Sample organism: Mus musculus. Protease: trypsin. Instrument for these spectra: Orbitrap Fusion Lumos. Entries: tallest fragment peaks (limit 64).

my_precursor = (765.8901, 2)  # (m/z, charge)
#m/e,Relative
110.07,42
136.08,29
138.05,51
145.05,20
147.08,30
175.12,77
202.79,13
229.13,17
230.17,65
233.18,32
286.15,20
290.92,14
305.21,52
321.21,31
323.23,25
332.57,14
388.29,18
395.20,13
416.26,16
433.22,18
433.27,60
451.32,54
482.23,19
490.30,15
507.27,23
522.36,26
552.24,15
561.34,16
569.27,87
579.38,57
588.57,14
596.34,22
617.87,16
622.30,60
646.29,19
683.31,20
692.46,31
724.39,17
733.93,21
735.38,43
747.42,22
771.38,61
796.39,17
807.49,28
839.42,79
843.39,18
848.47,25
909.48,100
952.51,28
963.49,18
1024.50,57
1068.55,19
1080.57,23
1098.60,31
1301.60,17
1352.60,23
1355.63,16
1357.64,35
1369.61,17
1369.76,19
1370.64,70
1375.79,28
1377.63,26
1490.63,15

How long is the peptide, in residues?
11 amino acid residues.

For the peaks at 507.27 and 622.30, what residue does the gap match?
It works out to 115.03, which fits aspartate (D) (residue mass 115.03).

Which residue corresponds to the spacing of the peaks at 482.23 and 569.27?
The difference is 87.04, which corresponds to serine (S), residue mass 87.03.

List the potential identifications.
[TMTpro]-SDDIINSSGYR
Certainty: near certain
Lower-ranked matches: none

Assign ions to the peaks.
909.48 = y8, 569.27 = y5, 175.12 = y1, 622.30 = b3, 1024.50 = y9, 305.21 = cleaved tag, 735.38 = b4, 136.08 = imm(Y), 848.47 = b5, 507.27 = b2, 683.31 = y6, 482.23 = y4, 796.39 = y7, 552.24 = y5-NH3, 395.20 = y3

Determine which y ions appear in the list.
y1, y3, y4, y5, y6, y7, y8 and y9.

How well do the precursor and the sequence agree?
A theoretical m/z of 765.8896 puts the error at +0.7 ppm.

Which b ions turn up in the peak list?
b2, b3, b4 and b5.